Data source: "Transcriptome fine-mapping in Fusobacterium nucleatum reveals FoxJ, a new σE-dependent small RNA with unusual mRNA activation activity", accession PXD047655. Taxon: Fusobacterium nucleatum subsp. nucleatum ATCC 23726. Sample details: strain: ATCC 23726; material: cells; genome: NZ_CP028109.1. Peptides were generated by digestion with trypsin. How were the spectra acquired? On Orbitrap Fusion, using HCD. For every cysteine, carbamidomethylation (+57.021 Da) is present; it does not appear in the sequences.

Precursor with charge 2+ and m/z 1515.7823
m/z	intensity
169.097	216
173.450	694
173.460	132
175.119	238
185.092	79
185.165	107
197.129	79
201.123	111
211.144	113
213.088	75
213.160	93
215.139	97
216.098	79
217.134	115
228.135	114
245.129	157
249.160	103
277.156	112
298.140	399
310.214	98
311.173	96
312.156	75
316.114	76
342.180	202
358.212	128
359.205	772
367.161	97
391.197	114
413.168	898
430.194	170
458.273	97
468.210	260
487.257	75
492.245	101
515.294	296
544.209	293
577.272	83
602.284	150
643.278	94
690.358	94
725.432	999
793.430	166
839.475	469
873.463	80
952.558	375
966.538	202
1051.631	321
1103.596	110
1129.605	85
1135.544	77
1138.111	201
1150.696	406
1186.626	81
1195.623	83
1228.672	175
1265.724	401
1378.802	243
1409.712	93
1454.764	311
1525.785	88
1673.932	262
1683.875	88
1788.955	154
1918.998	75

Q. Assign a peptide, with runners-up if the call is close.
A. VLPAEDMPFLEDGTHLDVVLNPLGVPSR [99%]

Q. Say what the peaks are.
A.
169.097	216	int(PA)
173.450	694	?
173.460	132	?
175.119	238	y1
185.092	79	int(PS)
185.165	107	a2
197.129	79	int(VP)
201.123	111	?
211.144	113	int(LP)
213.088	75	?
213.160	93	b2
215.139	97	?
216.098	79	?
217.134	115	int(PF-CO)
228.135	114	int(LN)
245.129	157	int(PF)
249.160	103	?
277.156	112	?
298.140	399	int(PAE)
310.214	98	b3
311.173	96	?
312.156	75	?
316.114	76	int(AED)
342.180	202	y3-NH3
358.212	128	int(PFL)
359.205	772	y3
367.161	97	?
391.197	114	?
413.168	898	int(PAED)
430.194	170	?
458.273	97	y4
468.210	260	?
487.257	75	int(PFLE)
492.245	101	?
515.294	296	y5
544.209	293	int(PAEDM)
577.272	83	?
602.284	150	int(PFLED)
643.278	94	?
690.358	94	?
725.432	999	y7
793.430	166	?
839.475	469	y8
873.463	80	?
952.558	375	y9
966.538	202	?
1051.631	321	y10
1103.596	110	?
1129.605	85	y21-NH3²⁺
1135.544	77	?
1138.111	201	y21²⁺
1150.696	406	y11
1186.626	81	?
1195.623	83	?
1228.672	175	?
1265.724	401	y12
1378.802	243	y13
1409.712	93	y26²⁺
1454.764	311	?
1525.785	88	?
1673.932	262	y16
1683.875	88	?
1788.955	154	y17
1918.998	75	?

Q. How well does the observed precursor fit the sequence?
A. The calculated m/z comes out at 1515.7839, for an error of -1.0 ppm.